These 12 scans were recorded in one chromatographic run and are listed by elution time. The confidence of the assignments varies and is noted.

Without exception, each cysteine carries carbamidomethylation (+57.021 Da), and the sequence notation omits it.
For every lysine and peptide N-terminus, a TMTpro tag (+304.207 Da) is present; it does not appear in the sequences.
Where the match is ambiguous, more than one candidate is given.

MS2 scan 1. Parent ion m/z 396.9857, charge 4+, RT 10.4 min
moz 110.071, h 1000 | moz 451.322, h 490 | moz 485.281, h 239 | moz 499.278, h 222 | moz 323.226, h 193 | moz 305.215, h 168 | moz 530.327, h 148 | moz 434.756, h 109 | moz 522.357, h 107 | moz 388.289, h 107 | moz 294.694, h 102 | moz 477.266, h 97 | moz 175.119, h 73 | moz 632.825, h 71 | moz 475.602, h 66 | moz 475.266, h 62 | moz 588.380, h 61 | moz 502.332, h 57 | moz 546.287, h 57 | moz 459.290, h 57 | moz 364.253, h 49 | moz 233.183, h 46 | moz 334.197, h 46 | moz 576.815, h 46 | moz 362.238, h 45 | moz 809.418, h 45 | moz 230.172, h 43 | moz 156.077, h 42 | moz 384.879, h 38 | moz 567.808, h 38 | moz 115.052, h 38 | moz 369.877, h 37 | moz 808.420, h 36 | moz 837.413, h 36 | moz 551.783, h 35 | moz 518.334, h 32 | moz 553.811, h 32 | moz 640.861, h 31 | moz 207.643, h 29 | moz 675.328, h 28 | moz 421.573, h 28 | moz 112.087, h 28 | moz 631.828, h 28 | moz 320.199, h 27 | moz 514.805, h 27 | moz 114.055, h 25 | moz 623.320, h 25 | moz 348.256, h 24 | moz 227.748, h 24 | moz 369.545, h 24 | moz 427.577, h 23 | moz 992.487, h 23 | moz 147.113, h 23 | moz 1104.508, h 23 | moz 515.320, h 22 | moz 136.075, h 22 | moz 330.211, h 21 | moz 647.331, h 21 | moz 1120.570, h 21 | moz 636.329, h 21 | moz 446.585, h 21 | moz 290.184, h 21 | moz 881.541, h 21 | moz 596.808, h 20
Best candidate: no confident match

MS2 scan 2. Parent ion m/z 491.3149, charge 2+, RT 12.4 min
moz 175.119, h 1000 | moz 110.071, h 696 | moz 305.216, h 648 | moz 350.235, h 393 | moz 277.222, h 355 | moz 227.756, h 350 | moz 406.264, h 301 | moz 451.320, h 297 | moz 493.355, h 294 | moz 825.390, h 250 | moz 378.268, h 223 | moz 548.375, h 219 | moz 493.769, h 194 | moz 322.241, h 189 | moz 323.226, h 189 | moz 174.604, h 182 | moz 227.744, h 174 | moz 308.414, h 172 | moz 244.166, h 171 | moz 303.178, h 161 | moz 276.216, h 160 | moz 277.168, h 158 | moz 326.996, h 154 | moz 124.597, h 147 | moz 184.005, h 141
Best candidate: no peptide assigned

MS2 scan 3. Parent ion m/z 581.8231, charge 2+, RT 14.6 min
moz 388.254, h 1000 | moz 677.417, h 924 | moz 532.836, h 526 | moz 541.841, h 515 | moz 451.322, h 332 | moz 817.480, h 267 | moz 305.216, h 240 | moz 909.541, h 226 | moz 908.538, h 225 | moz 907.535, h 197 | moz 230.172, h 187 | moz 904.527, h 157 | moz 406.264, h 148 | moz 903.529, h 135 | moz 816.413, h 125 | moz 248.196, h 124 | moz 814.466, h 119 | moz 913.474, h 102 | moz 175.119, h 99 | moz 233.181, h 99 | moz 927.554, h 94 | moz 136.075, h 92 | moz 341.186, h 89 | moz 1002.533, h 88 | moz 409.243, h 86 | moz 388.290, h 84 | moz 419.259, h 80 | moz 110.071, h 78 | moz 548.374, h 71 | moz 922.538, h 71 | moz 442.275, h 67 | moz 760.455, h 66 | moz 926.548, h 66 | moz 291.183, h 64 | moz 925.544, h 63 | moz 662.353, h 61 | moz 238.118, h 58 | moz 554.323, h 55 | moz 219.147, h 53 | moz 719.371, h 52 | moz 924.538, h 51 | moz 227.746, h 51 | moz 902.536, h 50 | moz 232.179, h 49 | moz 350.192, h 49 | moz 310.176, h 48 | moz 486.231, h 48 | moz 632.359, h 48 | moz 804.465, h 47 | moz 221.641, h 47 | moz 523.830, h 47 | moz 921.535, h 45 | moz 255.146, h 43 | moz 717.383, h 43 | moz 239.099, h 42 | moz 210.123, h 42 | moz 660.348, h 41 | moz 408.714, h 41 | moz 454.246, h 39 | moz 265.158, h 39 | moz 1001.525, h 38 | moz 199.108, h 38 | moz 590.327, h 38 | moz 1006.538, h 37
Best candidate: none found

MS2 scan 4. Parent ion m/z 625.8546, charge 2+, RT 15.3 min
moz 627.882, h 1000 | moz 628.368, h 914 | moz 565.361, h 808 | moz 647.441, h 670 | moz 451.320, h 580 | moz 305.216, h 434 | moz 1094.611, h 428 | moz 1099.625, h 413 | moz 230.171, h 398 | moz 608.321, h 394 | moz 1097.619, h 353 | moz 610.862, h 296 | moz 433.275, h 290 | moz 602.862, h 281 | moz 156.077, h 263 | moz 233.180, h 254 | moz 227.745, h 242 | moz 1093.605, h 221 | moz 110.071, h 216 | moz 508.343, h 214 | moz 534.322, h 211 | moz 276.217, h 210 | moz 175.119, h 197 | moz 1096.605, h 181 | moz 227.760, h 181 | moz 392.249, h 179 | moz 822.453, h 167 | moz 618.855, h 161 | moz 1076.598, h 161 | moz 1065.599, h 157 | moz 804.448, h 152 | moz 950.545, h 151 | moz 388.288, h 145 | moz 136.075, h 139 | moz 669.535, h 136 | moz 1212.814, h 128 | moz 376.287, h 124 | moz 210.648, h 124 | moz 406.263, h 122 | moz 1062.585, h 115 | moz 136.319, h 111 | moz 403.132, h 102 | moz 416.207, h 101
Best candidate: none found

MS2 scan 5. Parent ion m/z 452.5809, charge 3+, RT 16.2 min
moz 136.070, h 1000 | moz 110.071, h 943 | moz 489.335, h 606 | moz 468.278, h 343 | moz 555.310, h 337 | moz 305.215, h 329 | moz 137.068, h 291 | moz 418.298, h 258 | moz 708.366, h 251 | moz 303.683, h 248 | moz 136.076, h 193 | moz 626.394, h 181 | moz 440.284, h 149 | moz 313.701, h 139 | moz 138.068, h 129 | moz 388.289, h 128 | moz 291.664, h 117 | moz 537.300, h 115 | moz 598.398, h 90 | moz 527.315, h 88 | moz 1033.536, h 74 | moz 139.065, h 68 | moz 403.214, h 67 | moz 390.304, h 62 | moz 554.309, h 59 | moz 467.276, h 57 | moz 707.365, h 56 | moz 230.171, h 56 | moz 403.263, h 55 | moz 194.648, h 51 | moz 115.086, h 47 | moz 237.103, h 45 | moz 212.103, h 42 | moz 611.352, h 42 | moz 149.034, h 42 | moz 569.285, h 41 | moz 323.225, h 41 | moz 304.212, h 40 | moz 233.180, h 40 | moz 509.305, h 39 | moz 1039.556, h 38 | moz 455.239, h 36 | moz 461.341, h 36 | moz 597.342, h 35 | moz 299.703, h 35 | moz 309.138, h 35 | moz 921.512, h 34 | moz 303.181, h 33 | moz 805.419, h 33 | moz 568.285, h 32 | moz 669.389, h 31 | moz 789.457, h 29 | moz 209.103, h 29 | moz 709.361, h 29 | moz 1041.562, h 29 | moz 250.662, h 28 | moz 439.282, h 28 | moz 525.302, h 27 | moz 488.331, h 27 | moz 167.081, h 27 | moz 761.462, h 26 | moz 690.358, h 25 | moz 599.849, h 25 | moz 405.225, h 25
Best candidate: unassigned

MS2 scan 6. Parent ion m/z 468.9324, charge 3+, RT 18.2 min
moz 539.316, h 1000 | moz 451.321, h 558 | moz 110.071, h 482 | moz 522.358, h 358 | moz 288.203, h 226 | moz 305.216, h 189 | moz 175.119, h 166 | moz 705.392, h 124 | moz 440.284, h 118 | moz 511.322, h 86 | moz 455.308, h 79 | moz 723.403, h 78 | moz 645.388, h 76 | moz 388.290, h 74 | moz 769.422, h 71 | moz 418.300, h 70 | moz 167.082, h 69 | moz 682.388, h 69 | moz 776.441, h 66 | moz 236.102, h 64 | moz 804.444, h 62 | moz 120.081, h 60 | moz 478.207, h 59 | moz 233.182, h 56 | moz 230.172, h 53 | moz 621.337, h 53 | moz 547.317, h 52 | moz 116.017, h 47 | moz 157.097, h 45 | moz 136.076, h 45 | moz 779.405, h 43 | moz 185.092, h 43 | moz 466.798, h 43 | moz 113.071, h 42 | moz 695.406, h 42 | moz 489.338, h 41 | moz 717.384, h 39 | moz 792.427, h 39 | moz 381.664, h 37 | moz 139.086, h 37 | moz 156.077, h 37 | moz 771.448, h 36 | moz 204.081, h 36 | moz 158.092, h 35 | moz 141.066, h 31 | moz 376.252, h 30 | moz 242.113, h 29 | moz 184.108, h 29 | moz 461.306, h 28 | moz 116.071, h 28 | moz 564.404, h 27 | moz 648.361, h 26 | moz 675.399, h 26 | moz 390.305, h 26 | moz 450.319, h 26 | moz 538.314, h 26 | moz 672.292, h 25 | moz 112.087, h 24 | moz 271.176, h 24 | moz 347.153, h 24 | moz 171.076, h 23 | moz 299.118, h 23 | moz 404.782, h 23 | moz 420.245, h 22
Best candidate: YAPSCAK
Certainty: 80%
Explained peaks: 539.316 [b2], 451.321 [y1], 522.358 [y2], 305.216 [whole tag], 705.392 [b4-H2O], 440.284 [a1], 511.322 [a2], 723.403 [b4], 769.422 [y4], 167.082 [PS-H2O internal], 682.388 [y3], 157.097 [PS-CO internal], 136.076 [immonium Y], 185.092 [PS internal], 695.406 [a4]

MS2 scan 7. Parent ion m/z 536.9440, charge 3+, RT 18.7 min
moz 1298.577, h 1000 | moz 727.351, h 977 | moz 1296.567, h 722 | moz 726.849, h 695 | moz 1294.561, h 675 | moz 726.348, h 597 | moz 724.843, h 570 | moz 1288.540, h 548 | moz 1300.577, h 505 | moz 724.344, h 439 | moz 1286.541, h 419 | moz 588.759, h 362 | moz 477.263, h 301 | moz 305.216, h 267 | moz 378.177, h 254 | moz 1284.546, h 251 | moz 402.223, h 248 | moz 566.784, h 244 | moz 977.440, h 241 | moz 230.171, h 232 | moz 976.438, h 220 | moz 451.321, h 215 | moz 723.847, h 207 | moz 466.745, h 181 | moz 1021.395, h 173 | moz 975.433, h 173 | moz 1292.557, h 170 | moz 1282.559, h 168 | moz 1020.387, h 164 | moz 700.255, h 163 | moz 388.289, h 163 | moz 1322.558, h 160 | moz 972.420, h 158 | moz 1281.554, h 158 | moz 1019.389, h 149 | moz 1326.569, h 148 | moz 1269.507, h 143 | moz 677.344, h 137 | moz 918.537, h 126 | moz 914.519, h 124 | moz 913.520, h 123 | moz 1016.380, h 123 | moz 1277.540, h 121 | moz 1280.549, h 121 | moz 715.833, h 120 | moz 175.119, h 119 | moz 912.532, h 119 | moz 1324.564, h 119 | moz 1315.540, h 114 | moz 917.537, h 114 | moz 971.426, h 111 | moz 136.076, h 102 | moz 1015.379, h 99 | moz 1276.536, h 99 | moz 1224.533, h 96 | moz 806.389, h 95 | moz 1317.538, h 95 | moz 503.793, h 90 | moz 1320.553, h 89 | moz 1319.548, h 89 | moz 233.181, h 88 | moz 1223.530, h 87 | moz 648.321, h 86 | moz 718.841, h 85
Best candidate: no confident match

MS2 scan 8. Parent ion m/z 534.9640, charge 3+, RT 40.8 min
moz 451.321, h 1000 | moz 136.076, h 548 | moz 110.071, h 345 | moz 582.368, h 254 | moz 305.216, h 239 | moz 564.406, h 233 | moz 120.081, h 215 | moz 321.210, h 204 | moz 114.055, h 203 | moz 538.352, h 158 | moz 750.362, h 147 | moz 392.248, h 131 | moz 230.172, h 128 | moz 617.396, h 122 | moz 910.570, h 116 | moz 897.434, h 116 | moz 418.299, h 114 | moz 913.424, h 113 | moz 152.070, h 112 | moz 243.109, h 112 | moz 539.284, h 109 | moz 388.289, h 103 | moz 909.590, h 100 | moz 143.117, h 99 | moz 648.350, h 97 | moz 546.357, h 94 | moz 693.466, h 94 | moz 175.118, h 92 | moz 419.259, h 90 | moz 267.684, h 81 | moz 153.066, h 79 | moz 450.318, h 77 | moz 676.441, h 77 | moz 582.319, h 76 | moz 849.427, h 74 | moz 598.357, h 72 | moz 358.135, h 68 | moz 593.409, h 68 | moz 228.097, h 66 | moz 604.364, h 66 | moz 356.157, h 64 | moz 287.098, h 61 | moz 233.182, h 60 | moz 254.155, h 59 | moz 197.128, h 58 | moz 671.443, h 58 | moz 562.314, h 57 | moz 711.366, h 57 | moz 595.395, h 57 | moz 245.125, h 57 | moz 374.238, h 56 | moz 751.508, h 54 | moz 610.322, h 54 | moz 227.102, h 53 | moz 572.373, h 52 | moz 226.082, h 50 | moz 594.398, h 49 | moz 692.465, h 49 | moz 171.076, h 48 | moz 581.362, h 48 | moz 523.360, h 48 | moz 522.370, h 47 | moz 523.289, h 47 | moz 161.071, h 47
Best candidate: unknown

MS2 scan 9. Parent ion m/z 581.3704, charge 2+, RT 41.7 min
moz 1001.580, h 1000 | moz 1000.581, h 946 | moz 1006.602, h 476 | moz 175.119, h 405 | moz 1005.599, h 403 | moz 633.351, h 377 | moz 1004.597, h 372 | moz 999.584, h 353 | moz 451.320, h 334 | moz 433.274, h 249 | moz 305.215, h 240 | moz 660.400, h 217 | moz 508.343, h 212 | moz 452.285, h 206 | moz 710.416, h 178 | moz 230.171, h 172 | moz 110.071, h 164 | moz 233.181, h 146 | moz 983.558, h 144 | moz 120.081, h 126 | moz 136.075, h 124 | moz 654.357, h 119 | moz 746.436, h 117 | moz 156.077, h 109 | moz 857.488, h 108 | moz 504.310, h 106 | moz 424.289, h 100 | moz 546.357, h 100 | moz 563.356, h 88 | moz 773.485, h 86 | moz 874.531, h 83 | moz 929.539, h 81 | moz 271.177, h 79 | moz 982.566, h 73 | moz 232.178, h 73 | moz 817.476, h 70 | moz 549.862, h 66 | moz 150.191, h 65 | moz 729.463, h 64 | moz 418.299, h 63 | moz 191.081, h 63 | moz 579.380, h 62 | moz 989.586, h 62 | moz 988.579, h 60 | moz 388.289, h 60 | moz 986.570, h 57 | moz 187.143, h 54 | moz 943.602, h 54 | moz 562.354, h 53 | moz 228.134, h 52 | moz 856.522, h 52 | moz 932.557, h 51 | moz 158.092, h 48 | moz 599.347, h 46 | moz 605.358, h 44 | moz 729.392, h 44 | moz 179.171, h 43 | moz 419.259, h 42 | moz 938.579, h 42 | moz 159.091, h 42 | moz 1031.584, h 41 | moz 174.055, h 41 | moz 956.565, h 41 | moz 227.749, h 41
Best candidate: QLNLTIR
Certainty: 90%
Formula: C45[13C]7H93N13[15N]2O14
Explained peaks: 175.119 [y1], 433.274 [b1], 305.215 [whole tag], 660.400 [b3], 546.357 [b2], 773.485 [b4], 874.531 [b5], 271.177 [y2-NH3], 729.463 [y6], 856.522 [b5-H2O], 158.092 [y1-NH3], 599.347 [y5-NH3]

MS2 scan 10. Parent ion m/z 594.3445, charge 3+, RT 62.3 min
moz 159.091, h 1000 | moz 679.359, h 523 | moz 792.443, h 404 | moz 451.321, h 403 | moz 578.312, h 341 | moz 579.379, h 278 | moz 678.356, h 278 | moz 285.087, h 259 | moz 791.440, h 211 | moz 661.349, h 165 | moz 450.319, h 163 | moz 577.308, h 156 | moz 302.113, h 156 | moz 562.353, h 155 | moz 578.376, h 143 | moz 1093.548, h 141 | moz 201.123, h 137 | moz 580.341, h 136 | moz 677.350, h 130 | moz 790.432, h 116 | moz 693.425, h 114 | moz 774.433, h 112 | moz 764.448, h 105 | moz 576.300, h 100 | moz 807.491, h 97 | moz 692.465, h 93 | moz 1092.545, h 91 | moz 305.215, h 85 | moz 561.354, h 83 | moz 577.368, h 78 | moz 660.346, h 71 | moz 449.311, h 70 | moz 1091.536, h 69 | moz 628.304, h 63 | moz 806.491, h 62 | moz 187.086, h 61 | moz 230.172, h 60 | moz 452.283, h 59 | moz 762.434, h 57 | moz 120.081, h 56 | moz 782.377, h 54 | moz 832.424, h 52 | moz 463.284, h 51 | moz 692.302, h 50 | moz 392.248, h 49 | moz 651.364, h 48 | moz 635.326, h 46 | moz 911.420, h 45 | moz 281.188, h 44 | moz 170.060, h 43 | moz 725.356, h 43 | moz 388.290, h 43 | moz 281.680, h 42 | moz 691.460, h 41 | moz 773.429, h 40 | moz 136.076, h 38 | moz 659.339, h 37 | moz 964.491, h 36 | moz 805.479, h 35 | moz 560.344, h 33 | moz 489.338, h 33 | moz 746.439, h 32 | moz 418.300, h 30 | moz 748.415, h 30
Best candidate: SLGHFENLQK
Certainty: 70%
Explained peaks: 451.321 [y1], 579.379 [y2], 562.353 [b3], 692.465 [y3], 305.215 [whole tag], 120.081 [immonium F], 392.248 [b1], 281.680 [y2-NH3++]

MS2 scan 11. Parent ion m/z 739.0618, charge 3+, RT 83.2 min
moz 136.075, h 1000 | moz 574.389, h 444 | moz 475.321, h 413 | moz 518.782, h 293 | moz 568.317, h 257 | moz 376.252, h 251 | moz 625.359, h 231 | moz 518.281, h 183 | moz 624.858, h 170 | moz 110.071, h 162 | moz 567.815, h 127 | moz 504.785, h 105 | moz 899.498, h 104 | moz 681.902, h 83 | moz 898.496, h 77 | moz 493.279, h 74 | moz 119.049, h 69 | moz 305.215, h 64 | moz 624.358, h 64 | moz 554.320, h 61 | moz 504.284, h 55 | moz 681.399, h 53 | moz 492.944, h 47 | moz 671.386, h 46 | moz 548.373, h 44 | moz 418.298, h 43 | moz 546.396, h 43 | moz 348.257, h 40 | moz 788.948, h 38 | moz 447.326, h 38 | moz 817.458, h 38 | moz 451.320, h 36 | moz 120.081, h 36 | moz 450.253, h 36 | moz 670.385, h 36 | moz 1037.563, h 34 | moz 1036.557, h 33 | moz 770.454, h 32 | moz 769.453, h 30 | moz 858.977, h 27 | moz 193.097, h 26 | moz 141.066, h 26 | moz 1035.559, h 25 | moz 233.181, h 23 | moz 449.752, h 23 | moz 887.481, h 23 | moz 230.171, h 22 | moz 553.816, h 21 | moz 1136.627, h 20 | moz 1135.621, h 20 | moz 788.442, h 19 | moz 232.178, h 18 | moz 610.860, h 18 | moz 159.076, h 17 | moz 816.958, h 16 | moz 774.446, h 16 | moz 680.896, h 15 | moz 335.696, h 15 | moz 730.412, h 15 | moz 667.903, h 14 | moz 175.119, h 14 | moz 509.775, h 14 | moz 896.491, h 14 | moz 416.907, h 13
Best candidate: unidentified

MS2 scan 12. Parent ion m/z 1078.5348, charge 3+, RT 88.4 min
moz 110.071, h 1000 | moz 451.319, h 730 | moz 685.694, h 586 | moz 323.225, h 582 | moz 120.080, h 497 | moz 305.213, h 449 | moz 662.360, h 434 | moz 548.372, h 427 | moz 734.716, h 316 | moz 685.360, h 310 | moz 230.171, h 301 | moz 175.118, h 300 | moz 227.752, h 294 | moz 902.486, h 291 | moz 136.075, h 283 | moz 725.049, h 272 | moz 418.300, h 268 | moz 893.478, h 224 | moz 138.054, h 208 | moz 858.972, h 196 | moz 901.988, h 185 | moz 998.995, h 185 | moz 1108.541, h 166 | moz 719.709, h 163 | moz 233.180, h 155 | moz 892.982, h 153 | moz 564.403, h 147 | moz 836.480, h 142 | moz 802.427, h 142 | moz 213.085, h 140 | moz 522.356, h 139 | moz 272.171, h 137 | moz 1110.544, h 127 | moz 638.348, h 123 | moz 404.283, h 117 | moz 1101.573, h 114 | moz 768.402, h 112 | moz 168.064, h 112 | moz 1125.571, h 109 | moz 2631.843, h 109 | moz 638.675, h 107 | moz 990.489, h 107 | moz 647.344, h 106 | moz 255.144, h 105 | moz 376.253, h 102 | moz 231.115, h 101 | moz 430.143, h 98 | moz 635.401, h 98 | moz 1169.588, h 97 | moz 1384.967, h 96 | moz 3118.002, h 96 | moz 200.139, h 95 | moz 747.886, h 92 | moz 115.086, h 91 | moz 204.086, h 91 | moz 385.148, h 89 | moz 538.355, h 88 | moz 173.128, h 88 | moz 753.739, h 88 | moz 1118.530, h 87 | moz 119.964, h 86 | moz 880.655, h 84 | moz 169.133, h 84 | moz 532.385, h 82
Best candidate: unknown

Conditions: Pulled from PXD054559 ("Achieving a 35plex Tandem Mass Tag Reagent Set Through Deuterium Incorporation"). Species of origin: Homo sapiens. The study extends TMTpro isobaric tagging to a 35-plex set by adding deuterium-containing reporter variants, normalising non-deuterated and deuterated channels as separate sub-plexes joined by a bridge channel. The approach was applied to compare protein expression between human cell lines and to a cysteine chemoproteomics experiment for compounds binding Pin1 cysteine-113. Cell lysis in 8 M urea/EPPS, reduction (TCEP), alkylation (iodoacetamide), chloroform-methanol precipitation, Lys-C/trypsin digestion, TMTpro/TMTproD labelling with bridge channel, pooling, Sep-Pak desalting; Orbitrap Exploris 480 / Eclipse LC-MS/MS. Experimental condition: material: cells. Enzyme: trypsin. Fragmentation mode: HCD.